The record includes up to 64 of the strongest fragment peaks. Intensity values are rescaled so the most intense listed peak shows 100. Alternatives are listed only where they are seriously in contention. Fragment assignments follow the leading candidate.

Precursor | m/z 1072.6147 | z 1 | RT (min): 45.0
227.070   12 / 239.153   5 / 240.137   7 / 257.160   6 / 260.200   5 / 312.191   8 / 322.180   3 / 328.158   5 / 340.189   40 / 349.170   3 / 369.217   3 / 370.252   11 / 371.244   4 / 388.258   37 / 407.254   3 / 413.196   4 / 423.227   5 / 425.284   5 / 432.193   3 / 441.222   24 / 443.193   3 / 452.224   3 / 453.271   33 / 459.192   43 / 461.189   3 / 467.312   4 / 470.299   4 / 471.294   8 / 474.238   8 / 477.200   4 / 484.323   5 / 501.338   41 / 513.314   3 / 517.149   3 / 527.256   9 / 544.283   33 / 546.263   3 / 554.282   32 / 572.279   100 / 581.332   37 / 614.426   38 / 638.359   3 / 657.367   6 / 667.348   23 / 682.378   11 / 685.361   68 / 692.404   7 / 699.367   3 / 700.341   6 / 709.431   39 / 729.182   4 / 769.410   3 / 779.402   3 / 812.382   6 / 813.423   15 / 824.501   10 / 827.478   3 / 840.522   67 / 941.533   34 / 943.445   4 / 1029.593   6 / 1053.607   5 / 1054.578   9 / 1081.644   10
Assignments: 260.200 (y2 +KL), 388.258 (y3 +Q), 501.338 (y4 +I), 614.426 (y5 +I), 840.522 (y7 +PE), 459.192 (b4), 572.279 (b5 +I), 685.361 (b6 +I), 813.423 (b7 +Q), 370.252 (y3-18), 484.323 (y4-17), 667.348 (b6-18), 544.283 (a5), 657.367 (a6), 257.160 (QK internal), 322.180 (PEI-18 internal), 340.189 (PEI internal), 453.271 (PEII internal), 581.332 (PEIIQ internal), 709.431 (PEIIQK internal)
Matches:
1) MTPEIIQKL (99%)
Modified residues: none
Molecular formula: C48H85N11O14S
Precursor mass error: +7.1 ppm
Order not shown by the fragments: M1-T2, P3-E4, K8-L9

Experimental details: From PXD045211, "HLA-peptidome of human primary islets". The sample comes from Homo sapiens. Protease treatment was omitted before the peptides were measured. The data come from timsTOF SCP.